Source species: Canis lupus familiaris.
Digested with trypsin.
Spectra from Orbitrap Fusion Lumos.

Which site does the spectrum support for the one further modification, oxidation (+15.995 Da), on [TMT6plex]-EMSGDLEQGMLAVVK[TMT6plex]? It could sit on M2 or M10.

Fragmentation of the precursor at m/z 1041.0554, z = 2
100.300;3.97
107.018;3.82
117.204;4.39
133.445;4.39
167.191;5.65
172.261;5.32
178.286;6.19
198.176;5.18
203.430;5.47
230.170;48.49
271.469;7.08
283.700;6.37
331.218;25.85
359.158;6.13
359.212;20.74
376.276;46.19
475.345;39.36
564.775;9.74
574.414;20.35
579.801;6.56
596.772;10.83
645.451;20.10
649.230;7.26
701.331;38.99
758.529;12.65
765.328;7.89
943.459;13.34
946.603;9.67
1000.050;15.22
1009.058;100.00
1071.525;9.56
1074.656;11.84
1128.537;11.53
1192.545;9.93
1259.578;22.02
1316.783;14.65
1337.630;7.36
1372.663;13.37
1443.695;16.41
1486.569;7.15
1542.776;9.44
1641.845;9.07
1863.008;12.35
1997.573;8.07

The modification must be on M2, not on M10, to fit y8 at 1074.656, b9 at 1192.545 and y10 at 1316.783. The modification is located at M2, i.e. [TMT6plex]-EM[Oxidation]SGDLEQGMLAVVK[TMT6plex].

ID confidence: high, 99%
Ion assignments: 230.17 whole tag; 331.22 a1; 359.21 b1; 376.28 y1; 475.35 y2; 574.41 y3; 645.45 y4; 701.33 b5-64; 758.53 y5; 765.33 b5; 943.46 b7-64; 946.60 y7; 1009.06 precursor-64^2; 1074.66 y8; 1128.54 b9-64; 1192.55 b9; 1259.58 b10-64; 1316.78 y10; 1372.66 b11-64; 1443.70 b12-64; 1542.78 b13-64; 1641.85 b14-64